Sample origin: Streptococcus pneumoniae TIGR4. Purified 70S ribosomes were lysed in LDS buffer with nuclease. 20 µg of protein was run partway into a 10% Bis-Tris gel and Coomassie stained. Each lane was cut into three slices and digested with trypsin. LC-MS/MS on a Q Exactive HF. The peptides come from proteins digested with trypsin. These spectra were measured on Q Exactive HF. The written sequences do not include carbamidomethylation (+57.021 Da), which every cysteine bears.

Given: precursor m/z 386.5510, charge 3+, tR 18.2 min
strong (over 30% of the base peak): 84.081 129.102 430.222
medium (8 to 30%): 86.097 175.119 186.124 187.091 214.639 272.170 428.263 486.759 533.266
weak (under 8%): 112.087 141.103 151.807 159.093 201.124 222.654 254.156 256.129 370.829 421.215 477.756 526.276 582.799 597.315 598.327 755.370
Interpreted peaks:
* 175.119 = y1
* 272.170 = y2
* 214.639 = y3++
* 430.222 = y8++
* 486.759 = y9++
* 186.124 = b2
* 526.276 = y4-NH3
* 597.315 = y5-NH3
* 755.370 = y7-NH3
* 421.215 = y8-H2O++
* 477.756 = y9-H2O++
* 141.103 = b3-H2O++
* 598.327 = b7-NH3
* 201.124 = internal LS
* 84.081 = immonium K-NH3
* 86.097 = immonium L/I
* 112.087 = immonium R-NH3
Assignment: GKLSGTADRPR
Estimated probability: 99%
Modified residues: none; Calculated monoisotopic mass: 1156.6313 Da; Mass error: -0.1 ppm; Share of listed intensity explained: 60%; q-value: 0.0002; Protein: Large ribosomal subunit protein uL18 (rplR, Q97SU6); Location: 20-30; Taxon: Streptococcus pneumoniae; Measured neutral mass: 1156.631 Da